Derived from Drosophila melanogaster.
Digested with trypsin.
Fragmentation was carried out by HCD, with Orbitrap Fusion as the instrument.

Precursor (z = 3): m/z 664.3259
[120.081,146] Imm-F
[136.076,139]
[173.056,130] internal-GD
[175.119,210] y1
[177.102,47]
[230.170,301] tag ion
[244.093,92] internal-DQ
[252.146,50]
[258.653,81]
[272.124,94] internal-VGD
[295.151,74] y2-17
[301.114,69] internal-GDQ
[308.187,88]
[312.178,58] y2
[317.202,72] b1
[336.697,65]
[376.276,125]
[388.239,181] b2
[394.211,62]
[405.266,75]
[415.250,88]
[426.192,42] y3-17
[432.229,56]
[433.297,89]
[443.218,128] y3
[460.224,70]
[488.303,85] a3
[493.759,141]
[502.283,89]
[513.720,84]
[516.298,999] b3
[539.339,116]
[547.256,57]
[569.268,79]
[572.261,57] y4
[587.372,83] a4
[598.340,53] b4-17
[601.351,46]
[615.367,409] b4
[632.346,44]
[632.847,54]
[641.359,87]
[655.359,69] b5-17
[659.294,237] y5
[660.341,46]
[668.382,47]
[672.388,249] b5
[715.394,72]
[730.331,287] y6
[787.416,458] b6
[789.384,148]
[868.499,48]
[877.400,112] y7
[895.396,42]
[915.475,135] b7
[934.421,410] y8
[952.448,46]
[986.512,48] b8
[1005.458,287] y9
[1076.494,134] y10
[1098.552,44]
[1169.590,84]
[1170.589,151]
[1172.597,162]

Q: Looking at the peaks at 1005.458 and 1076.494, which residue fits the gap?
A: The observed gap, 71.036, agrees with the residue mass of alanine (A), 71.037.

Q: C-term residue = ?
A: R (arginine).

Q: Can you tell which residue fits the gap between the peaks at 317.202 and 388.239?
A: With a residue mass of 71.037, alanine (A) matches the gap of 71.037.

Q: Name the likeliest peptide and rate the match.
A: {"(tmt)-SAQVGDQAAGFASEMHR": 0.99}